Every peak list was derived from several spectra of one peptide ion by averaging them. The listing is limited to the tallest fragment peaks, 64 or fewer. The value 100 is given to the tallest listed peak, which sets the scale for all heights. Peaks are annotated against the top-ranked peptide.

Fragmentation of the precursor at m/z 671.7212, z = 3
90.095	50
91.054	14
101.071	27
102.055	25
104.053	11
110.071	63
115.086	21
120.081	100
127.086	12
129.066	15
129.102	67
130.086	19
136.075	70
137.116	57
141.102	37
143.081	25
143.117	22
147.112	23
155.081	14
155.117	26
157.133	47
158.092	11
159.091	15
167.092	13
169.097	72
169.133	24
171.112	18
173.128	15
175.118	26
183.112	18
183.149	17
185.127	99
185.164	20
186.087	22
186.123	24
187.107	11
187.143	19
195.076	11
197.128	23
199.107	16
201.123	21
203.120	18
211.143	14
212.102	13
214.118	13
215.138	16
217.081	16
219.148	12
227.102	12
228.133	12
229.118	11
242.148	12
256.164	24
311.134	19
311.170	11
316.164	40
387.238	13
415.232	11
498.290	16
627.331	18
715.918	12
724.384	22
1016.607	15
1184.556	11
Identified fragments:
- y1 +K, 147.112
- b2 +IA, 185.127
- b3 +A, 256.164
- y1-H2O, 129.102
- y1-NH3, 130.086
- y4-NH3, 415.232
- a2, 157.133
- AAA internal, 214.118
- NVP internal, 311.170
- PAF internal, 316.164
- Imm-F, 120.081
Top hit: IAAANVPAFVSGK[Carbamyl]ALKDAVK
How sure: 0.20
Alternatives: IAAANVPAFVSGKALK[Carbamyl]DAVK, 0.20; [Carbamyl]-IAAANVPAFVSGKALKDAVK, 0.20
Too few site-determining ions to place the modification firmly.

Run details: Organism: Escherichia coli. Frag. method: HCD.